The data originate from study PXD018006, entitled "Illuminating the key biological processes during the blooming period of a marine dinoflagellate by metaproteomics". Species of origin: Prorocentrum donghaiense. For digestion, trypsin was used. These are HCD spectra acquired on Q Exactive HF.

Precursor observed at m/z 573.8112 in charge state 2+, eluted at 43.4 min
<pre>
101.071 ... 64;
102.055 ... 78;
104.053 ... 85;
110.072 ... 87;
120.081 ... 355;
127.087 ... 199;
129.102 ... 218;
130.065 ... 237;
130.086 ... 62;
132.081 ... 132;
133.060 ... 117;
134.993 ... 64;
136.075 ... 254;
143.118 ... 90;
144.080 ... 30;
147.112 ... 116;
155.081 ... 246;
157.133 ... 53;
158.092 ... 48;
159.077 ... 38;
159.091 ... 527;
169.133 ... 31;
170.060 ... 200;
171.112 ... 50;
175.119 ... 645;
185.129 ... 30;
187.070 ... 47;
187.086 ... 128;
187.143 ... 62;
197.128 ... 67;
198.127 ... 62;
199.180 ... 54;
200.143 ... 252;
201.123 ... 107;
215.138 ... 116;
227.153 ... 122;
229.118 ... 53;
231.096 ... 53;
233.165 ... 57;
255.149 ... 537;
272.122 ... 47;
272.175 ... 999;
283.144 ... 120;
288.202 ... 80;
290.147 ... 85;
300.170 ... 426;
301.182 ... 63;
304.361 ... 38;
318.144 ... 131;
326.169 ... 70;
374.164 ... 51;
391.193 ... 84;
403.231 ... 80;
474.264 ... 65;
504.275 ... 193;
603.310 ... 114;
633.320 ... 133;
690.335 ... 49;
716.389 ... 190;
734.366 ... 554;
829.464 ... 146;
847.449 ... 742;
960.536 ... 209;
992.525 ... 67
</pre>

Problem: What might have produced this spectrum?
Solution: WLITEITDR
ID confidence: 99%
Other contenders: nothing close

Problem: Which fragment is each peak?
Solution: 272.175 a2, 847.449 y7, 175.119 y1, 734.366 y6, 159.091 W immonium, 300.170 b2, 960.536 y8, 504.275 y4, 633.320 y5, 215.138 int IT, 290.147 y2, 391.193 y3, 102.055 E immonium, 197.128 int IT-H2O, 187.143 int IT-CO, 231.096 int TE, 374.164 y3-NH3, 158.092 y1-NH3

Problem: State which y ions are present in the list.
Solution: y1, y2, y3, y4, y5, y6, y7 and y8.

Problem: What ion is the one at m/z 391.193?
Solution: m/z 391.193 is assigned as y3, that is, the last 3 residues (TDR), charge 1+.